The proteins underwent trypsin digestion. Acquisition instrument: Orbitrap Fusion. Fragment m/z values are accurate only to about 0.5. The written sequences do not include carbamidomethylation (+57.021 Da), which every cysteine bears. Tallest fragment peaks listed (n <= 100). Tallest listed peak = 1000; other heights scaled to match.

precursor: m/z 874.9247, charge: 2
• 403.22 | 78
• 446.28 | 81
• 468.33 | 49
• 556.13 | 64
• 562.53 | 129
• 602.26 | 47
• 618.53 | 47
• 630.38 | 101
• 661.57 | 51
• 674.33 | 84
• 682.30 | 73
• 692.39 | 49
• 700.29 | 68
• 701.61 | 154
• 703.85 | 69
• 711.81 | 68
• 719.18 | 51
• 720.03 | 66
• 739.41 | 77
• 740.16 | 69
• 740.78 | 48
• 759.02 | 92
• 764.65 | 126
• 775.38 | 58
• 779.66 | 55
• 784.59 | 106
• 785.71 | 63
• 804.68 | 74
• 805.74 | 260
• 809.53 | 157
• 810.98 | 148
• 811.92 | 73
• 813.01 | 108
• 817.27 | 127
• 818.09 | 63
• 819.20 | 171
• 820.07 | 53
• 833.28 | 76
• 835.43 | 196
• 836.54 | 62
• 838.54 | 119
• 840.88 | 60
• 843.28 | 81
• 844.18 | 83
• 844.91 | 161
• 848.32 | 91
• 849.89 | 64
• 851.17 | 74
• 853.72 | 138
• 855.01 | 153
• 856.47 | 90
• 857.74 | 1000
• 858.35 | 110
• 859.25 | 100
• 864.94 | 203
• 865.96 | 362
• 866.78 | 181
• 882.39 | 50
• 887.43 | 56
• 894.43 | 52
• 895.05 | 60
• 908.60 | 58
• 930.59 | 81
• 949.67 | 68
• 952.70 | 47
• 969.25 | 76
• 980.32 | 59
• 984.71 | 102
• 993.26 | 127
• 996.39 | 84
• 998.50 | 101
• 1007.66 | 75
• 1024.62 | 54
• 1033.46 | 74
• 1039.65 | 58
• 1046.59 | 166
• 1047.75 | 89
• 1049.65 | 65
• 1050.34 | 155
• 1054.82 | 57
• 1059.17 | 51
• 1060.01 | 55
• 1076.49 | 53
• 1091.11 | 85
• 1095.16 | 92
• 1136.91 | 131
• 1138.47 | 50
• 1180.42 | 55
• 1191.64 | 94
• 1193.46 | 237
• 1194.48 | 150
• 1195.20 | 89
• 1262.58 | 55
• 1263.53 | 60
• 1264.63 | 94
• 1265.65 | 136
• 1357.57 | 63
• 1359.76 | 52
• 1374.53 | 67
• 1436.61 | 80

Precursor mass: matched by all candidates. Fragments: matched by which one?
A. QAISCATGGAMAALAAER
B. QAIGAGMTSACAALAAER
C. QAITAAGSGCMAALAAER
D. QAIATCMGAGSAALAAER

QAITAAGSGCMAALAAER, labeled C.

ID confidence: 99%
Peak assignments:
mz,ion
446.28,y4
468.33,b5-NH3
630.38,y6
701.61,y7
810.98,y17++
865.96,precursor-H2O++
1049.65,y10
1136.91,y11
1193.46,y12
1194.48,y12 M+1
1264.63,y13